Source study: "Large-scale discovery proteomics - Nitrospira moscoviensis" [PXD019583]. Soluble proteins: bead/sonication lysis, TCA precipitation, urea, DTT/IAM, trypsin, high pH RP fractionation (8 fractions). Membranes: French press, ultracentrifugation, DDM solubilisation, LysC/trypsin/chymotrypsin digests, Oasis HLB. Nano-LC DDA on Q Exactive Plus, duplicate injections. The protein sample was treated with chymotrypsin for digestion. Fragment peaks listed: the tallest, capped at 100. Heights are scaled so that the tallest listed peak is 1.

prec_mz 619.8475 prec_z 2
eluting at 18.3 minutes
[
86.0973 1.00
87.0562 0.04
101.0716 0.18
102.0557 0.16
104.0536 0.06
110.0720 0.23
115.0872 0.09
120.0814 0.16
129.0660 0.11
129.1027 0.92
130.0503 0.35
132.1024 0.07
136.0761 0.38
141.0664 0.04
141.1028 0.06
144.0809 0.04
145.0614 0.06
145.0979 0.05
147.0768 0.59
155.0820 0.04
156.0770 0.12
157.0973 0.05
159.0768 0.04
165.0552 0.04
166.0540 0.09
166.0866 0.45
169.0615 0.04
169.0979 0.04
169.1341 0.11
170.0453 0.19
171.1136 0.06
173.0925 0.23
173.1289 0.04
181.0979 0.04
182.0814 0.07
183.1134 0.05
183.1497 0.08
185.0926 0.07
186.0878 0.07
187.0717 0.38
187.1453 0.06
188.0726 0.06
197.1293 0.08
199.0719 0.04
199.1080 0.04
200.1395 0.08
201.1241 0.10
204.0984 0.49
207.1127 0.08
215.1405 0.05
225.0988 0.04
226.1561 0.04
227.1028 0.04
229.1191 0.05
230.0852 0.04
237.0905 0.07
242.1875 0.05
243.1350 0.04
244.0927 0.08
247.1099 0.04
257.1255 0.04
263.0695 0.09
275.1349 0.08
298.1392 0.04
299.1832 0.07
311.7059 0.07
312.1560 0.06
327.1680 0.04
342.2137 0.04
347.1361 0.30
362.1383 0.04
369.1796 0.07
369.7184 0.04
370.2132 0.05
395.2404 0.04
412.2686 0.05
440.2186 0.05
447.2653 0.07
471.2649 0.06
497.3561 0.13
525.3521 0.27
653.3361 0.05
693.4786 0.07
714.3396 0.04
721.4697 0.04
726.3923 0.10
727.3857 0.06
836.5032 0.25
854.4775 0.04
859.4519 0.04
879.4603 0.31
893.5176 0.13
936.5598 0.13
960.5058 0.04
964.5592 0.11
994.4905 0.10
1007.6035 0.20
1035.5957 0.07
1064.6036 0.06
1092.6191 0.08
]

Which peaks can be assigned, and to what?
147.0768 y1 +Q; 204.0984 y2 +G; 275.1349 y3 +A; 714.3396 y8; 299.1832 b3 +AAR; 412.2686 b4 +L; 525.3521 b5 +L; 311.7059 b6(2+) +P; 721.4697 b7 +V; 836.5032 b8 +D; 893.5176 b9 +G; 447.2653 b9(2+); 964.5592 b10 +A; 1035.5957 b11 +A; 1092.6191 b12 +G; 129.0660 y1-18; 130.0503 y1-17; 186.0878 y2-18; 187.0717 y2-17; 257.1255 y3-18; 395.2404 b4-17; 115.0872 a2; 497.3561 a5; 693.4786 a7; 936.5598 a10; 1007.6035 a11; 244.0927 internal-DGA; 312.1560 internal-PVD; 369.1796 internal-PVDG; 86.0973 imm. L/I; 101.0716 imm. Q; 188.0726 y2-17+i

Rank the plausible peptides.
AARLLPVDGAAGQ (prob. 99%)

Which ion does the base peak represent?
The ion observed at m/z 86.0973 is imm. L/I. It represents the immonium ion of leucine or isoleucine.

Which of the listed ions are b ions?
b3, b4, b5, b6, b7, b8, b9, b10, b11 and b12.